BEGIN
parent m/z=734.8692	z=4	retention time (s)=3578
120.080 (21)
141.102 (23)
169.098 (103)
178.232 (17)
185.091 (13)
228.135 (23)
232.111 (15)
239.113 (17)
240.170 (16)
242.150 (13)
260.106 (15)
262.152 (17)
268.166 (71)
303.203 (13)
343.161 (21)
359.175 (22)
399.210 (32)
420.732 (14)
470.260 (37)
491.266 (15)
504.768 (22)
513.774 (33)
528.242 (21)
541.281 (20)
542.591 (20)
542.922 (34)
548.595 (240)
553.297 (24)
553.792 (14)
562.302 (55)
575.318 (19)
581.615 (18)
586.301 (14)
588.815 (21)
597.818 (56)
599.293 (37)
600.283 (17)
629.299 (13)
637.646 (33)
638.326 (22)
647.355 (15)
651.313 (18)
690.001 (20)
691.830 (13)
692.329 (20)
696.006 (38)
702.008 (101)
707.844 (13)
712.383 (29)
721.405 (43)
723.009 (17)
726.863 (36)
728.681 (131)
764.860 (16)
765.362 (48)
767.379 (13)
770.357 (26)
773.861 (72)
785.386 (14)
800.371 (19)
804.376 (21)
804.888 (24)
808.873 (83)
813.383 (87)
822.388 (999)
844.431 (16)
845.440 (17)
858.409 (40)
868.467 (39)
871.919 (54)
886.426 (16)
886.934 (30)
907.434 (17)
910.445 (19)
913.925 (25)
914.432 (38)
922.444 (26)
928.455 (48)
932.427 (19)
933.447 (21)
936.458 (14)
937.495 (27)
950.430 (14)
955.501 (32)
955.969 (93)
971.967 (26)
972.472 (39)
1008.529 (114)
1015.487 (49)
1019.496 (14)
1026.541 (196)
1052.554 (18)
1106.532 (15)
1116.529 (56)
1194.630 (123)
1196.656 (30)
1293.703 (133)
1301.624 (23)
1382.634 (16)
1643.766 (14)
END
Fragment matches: 262.152 is y(2); 399.210 is y(3); 599.293 is y(5); 712.383 is y(6); 928.455 is y(8); 1015.487 is y(9); 1116.529 is y(10); 1301.624 is y(12); 651.313 is y(12)++; 773.861 is y(15)++; 1643.766 is y(16); 822.388 is y(16)++; 548.595 is y(16)+++; 871.919 is y(17)++; 581.615 is y(17)+++; 907.434 is y(18)++; 955.969 is y(19)++; 637.646 is y(19)+++; 242.150 is b(2); 721.405 is b(7); 868.467 is b(8); 955.501 is b(9); 1026.541 is b(10); 513.774 is b(10)++; 562.302 is b(11)++; 1194.630 is b(12); 597.818 is b(12)++; 1293.703 is b(13); 647.355 is b(13)++; 910.445 is y(8)-H2O; 764.860 is y(15)-H2O++; 813.383 is y(16)-H2O++; 937.495 is b(9)-H2O; 1008.529 is b(10)-H2O; 504.768 is b(10)-H2O++; 553.297 is b(11)-H2O++; 553.792 is b(11)-NH3++; 588.815 is b(12)-H2O++; 141.102 is internal AP-CO; 169.098 is internal AP; 185.091 is internal PS; 268.166 is internal PAV; 343.161 is internal PSGT; 528.242 is internal PSGTGQ; 120.080 is imm. F
Candidate: LQSVHGVFSAPAVPSGTGQTSSELEAHSR
P(correct): 0.99
Modifications: none
Molecular formula: C125H198N38O44
Mass error: +1.8 ppm
Explained intensity: 69%
Bond coverage: 17 of 28
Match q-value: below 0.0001
Measured neutral mass: 2935.448 Da
Order not fixed by the main ion series: L1-Q2, S3-V7, S15-T17, G18-Q19, S22-E23, E25-A26, S28-R29

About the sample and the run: The sample was digested using trypsin. MS2 spectra: HCD, acquired on Orbitrap Fusion Lumos.